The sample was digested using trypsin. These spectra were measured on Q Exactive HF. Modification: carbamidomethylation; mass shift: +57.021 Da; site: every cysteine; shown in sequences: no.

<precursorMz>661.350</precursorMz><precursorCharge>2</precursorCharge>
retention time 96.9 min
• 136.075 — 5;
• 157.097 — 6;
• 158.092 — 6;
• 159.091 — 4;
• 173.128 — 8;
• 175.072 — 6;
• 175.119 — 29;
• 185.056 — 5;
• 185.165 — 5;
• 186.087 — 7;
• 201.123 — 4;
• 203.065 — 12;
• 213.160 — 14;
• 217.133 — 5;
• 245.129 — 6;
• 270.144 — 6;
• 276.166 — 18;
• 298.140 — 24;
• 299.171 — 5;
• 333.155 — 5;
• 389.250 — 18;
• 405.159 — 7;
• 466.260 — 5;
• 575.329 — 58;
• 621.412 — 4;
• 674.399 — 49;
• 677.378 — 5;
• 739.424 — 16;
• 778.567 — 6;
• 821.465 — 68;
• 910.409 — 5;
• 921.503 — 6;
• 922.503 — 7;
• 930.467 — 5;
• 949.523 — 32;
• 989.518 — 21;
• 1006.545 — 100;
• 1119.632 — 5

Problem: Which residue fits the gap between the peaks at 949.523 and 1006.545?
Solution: Gap of 57.022 observed, consistent with residue mass 57.021 for glycine (G).

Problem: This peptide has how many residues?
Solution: The peptide is 11 residues long.

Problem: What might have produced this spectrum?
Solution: DSLGQFVWLTR
Match confidence: secure

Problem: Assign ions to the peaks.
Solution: {"175.12": "y(1) +R", "276.17": "y(2) +T", "389.25": "y(3) +L", "575.33": "y(4) +W", "674.40": "y(5) +V", "821.47": "y(6) +F", "949.52": "y(7) +Q", "1006.55": "y(8) +G", "1119.63": "y(9) +L", "203.07": "b(2) +DS", "158.09": "y(1)-NH3", "466.26": "y(7)-H2O(2+)", "989.52": "y(8)-NH3", "185.06": "b(2)-H2O", "298.14": "b(3)-H2O", "175.07": "a(2)", "173.13": "internal SL-CO", "186.09": "internal GQ", "201.12": "internal SL", "299.17": "internal LGQ", "333.16": "internal GQF", "159.09": "W immonium"}